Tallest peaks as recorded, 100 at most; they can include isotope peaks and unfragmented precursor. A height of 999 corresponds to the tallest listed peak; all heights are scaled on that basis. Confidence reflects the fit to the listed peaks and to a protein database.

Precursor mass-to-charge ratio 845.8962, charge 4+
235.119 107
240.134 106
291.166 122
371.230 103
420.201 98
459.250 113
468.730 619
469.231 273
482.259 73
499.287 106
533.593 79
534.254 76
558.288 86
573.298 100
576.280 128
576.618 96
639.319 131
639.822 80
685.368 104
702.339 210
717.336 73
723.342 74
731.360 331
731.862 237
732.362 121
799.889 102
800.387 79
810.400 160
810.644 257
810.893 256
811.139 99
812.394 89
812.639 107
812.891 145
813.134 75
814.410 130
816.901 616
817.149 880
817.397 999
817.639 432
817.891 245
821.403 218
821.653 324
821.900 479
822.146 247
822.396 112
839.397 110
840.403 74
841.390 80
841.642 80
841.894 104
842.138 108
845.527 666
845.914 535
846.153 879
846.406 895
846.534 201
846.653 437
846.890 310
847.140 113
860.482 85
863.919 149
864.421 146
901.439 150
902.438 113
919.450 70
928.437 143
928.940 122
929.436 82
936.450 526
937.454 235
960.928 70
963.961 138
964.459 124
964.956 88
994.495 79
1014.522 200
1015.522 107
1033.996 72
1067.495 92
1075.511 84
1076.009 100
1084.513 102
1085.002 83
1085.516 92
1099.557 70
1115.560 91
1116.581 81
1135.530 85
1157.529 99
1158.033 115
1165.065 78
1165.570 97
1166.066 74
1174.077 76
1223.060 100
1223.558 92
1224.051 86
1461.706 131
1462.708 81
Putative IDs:
1. KEIQWESLTTS(ph)AAEGAHPSPLMPHENPASGK 75%
2. KEIQWESLTT(ph)SAAEGAHPSPLMPHENPASGK 20%
The site of the modification is ambiguous.
Source protein: G-protein coupled receptor 143 (GPR143, P51810); Location: 325-355; Organism: Homo sapiens
Interpreted peaks (top candidate): 468.73 (y9++), 936.45 (y9), 821.90 (p-H3PO4++++ 13C2), 731.36 (y14++), 821.65 (p-H3PO4++++ 13C), 469.23 (y9++ 13C), 822.15 (p-H3PO4++++ 13C3), 731.86 (y14++ 13C), 937.45 (y9 13C), 821.40 (p-H3PO4++++), 702.34 (y7), 1014.52 (b8), 901.44 (b7), 863.92 (y17++), 864.42 (y17++ 13C), 928.44 (y18++), 963.96 (y19++), 639.32 (y12++), 1461.71 (y14), 814.41 (b6), 576.28 (y17+++), 964.46 (y19++ 13C), 928.94 (y18++ 13C), 291.17 (y3), 732.36 (y14++ 13C2), 1158.03 (b21++ 13C), 459.25 (y5), 902.44 (b7 13C), 839.40 (y8), 842.14 (p-NH3++++ 13C2), 235.12 (int HP), 1015.52 (b8 13C), 499.29 (b4), 240.13 (b2-H2O), 841.89 (p-NH3++++ 13C), 685.37 (b5), 371.23 (b3), 1084.51 (y22-H3PO4++), 799.89 (y15++), 1223.06 (b22++), 573.30 (y6), 1157.53 (b21++), 420.20 (y8++), 576.62 (y17+++ 13C), 1067.50 (y10), 1223.56 (b22++ 13C), 1085.52 (y22-H3PO4++ 13C2), 1115.56 (b9), 964.96 (y19++ 13C2), 1224.05 (b22++ 13C2), 558.29 (b9++), 1085.00 (y22-H3PO4++ 13C), 929.44 (y18++ 13C2), 1462.71 (y14 13C), 1116.58 (b9 13C), 841.39 (p-H2O++++), 841.64 (p-NH3++++), 639.82 (y12++ 13C), 533.59 (y15+++), 800.39 (y15++ 13C), 534.25 (y10++), 1174.08 (b22-H3PO4++), 840.40 (y8 13C), 482.26 (b4-NH3), 1034.00 (y21-H3PO4++)

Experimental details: This one is from Homo sapiens. The peptides were measured on Q Exactive.